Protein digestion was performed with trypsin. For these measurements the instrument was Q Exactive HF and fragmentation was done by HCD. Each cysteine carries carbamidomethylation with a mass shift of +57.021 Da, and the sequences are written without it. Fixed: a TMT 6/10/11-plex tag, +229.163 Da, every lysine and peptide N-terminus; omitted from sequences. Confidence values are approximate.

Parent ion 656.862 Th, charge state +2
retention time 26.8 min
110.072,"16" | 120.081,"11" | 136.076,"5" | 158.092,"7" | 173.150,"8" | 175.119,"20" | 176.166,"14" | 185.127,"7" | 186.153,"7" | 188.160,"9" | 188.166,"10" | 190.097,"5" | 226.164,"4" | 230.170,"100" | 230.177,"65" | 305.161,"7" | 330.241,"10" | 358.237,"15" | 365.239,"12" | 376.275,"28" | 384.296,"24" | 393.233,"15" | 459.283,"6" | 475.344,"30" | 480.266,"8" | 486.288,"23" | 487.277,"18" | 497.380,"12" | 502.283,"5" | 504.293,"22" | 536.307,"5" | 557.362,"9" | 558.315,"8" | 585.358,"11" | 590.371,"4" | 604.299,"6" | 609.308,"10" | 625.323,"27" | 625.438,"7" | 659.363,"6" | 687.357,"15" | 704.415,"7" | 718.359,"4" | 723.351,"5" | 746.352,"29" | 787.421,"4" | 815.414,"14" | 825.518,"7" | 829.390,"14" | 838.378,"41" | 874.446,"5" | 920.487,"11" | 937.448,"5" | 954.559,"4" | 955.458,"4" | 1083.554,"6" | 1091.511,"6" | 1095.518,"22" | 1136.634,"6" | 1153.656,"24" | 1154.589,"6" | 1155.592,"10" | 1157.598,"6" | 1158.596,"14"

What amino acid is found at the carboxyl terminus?
Lysine (K)

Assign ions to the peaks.
376.275 y1, 475.344 y2, 590.371 y3, 704.415 y4, 920.487 y6, 393.233 b1, 480.266 b2, 609.308 b3, 723.351 b4, 838.378 b5, 937.448 b6, 365.239 a1, 136.076 immonium Y, 230.170 tag ion

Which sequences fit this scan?
YSENDVK (0.99)